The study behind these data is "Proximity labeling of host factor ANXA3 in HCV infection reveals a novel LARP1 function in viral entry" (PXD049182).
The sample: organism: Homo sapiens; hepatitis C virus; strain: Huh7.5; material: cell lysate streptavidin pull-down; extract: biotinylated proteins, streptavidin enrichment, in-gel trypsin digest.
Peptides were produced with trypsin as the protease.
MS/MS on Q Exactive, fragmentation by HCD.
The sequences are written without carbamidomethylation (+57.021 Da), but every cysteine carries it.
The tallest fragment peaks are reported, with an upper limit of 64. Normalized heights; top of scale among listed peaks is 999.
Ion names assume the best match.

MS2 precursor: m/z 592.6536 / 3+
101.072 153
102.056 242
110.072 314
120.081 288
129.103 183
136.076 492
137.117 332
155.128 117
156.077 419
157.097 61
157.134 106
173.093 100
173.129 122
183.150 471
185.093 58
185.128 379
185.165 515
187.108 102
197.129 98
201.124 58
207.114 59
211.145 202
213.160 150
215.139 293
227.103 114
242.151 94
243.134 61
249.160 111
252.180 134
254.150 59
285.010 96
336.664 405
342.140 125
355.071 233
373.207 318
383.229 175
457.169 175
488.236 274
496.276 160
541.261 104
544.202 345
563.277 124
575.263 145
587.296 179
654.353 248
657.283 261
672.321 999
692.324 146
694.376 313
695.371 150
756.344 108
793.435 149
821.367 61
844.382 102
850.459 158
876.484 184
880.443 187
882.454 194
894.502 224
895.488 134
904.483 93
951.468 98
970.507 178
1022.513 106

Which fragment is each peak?
185.13 = y1 +R(+10.01), 373.21 = y3 +ST, 187.11 = y3(2+), 488.24 = y4 +D, 575.26 = y5 +S, 672.32 = y6 +P, 336.66 = y6(2+), 882.45 = y8 +PI, 694.38 = b6, 793.44 = b7 +V, 894.50 = b8 +T, 496.28 = b9(2+) +P, 876.48 = b8-18, 102.06 = immonium E

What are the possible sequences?
IGR(+10.01)IEDVTPIPSDSTR(+10.01)
Conf.: 99%
Close rivals: -

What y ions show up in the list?
y1, y3, y4, y5, y6 and y8.